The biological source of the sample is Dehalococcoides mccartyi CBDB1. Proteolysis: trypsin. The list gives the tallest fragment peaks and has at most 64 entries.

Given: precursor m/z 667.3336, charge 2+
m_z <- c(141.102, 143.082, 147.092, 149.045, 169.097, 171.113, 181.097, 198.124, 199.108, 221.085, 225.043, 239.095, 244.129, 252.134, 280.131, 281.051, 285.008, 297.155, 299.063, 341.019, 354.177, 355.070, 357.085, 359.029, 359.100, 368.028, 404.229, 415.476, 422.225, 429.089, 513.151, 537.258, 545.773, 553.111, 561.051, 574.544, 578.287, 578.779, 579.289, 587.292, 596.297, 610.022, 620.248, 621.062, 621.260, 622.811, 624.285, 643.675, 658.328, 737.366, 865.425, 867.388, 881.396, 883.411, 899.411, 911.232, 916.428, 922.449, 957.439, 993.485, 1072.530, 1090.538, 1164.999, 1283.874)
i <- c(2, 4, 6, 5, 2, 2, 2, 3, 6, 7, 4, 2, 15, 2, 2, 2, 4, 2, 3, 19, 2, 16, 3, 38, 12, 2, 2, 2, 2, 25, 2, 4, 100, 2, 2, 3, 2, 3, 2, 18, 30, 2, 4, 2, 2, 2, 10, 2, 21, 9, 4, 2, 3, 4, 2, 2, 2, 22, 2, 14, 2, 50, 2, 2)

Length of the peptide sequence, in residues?
The peptide has 14 residues.

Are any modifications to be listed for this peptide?
Modifications to report: none.

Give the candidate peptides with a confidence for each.
1. AATPAGQLSDSSTK, 99%

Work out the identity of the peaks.
  422.225 y4
  624.285 y6
  737.366 y7
  865.425 y8
  922.449 y9
  993.485 y10
  1090.538 y11
  545.773 y11++
  596.297 y12++
  143.082 b2
  244.129 b3
  1072.530 y11-H2O
  587.292 y12-H2O++
  622.811 y13-H2O++
  579.289 b7-H2O
  658.328 p-H2O++
  141.102 PA-CO internal
  169.097 PA internal
  171.113 TP-CO internal
  181.097 TP-H2O internal
  199.108 TP internal
  354.177 PAGQ internal